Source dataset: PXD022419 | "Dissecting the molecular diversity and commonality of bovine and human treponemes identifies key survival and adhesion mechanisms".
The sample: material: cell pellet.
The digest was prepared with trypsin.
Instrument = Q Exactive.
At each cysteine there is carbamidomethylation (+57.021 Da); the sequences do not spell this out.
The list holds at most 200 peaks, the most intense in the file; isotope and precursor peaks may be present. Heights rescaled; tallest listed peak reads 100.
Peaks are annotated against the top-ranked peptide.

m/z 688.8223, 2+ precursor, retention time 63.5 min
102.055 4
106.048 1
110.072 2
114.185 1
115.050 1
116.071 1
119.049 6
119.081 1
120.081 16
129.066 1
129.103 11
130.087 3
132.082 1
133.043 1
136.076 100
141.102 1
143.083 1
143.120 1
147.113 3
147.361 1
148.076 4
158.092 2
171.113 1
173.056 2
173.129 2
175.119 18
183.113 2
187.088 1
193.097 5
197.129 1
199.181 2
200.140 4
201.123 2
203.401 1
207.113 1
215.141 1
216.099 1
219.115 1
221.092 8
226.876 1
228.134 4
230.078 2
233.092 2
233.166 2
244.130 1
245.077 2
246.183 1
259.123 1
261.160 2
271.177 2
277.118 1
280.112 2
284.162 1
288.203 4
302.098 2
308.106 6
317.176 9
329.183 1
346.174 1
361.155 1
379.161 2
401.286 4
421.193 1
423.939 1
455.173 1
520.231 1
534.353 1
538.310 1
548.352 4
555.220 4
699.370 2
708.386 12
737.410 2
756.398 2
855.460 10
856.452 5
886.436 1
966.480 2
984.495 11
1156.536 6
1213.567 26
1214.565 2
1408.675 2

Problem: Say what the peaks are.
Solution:
y1 +R	175.12
y2 +I	288.20
y3 +I	401.29
y4 +F	548.35
y5 +C	708.39
y6 +F	855.46
y7 +E	984.50
y9 +GD	1156.54
y10 +G	1213.57
b2 +YG	221.09
y1-NH3	158.09
y2-NH3	271.18
y7-H2O	966.48
a2	193.10
internal GG	115.05
internal GD	173.06
internal GGD	230.08
internal FI-CO	233.17
internal DE	245.08
internal FI	261.16
internal EF	277.12
internal FC-CO	280.11
internal GDE	302.10
internal FC	308.11
internal CFI	421.19
internal FCF	455.17
imm(E)	102.06
imm(F)	120.08
imm(C(cam))	133.04
imm(Y)	136.08
y10 M+1	1214.57

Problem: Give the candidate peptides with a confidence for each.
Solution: YGGDEFCFIIR (confidence 0.99)

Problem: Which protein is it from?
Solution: diguanylate cyclase (TPHV1_140050, A0A0B7GU96, Treponema phagedenis), residues 240 to 250; the same sequence is also encoded elsewhere (other genes: 1).